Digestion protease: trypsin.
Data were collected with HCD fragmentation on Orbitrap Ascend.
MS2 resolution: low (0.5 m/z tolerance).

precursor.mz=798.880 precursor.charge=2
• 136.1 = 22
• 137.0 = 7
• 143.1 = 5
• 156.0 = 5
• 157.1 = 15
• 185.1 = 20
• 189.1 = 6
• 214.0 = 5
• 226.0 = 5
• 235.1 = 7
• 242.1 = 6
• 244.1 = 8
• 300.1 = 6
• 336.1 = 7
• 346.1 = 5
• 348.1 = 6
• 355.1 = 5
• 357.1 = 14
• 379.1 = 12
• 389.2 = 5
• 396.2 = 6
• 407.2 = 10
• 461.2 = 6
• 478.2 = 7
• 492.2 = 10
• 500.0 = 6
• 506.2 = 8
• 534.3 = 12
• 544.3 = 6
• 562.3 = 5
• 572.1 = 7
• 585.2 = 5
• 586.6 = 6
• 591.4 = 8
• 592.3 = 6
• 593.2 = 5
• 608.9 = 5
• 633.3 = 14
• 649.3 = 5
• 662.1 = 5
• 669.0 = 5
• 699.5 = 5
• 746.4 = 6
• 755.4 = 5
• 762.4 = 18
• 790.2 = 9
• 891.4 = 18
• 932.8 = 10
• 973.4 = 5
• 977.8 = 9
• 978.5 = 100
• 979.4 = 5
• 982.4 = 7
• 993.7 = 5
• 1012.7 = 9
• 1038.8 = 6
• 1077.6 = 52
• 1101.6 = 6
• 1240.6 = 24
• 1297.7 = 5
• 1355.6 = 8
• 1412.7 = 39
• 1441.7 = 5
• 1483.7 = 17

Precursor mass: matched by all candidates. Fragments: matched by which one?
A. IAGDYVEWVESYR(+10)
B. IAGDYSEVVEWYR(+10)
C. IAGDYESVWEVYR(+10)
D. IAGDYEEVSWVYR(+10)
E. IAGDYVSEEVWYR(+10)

Candidate E: IAGDYVSEEVWYR(+10). Compare the matched b and y ions: 10 for A, 11 for B, 11 for C, 11 for D and 14 for E.

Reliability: 99%
Ions assigned: 136.1 (immonium Y); 157.1 (a2); 185.1 (y1 or b2); 242.1 (b3); 348.1 (y2); 357.1 (b4); 492.2 (a5); 534.3 (y3); 633.3 (y4); 762.4 (y5); 790.2 (precursor-H2O(2+)); 891.4 (y6); 978.5 (y7); 979.4 (y7 iso1); 1077.6 (y8); 1240.6 (y9); 1355.6 (y10); 1412.7 (y11); 1483.7 (y12)